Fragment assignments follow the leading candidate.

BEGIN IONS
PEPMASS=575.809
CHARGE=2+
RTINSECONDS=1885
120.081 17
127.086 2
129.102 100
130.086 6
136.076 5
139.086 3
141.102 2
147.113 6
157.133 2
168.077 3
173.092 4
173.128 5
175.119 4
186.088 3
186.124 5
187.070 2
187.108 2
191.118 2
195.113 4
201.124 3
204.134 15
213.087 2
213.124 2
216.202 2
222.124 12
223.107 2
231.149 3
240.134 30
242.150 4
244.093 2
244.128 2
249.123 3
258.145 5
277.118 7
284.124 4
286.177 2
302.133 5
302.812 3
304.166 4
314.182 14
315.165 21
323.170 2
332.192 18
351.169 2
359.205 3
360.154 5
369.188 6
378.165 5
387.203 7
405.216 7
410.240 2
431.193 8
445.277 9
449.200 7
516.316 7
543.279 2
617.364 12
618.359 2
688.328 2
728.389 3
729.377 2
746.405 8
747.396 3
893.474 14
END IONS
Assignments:
- y1 +K, 147.113
- y2 +G, 204.134
- y3 +Q, 332.192
- y4 +I, 445.277
- y5 +A, 516.316
- y6 +T, 617.364
- y7 +E, 746.405
- y8 +F, 893.474
- b2 +EK, 258.145
- b3 +F, 405.216
- y1-H2O, 129.102
- y1-NH3, 130.086
- y2-H2O, 186.124
- y2-NH3, 187.108
- y3-H2O, 314.182
- y3-NH3, 315.165
- y7-H2O, 728.389
- y7-NH3, 729.377
- b2-H2O, 240.134
- b3-H2O, 387.203
- b6-H2O, 688.328
- internal TA, 173.092
- internal QG, 186.088
- internal IQ, 242.150
- internal FE-CO, 249.123
- internal FE, 277.118
- internal ETA-H2O, 284.124
- internal TAI, 286.177
- internal ETA, 302.133
- internal FET-H2O, 360.154
- internal FET, 378.165
- internal FETA, 449.200
- immonium F, 120.081
Peptide call: EKFETAIQGK
Reliability: 99%
Molecular formula: C51H83N13O17 | Matched intensity: 78% | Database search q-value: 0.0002 | Protein match: Hydrophobic surface binding protein A-domain-containing protein (ALT_0314, A0AAN6BRX2)

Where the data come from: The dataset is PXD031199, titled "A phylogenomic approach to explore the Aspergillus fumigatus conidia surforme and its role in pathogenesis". Sample details: material: conidial surface peptides (trypsin shaving); medium: potato dextrose agar. The digesting enzyme was trypsin. The peptides were measured on Q Exactive HF.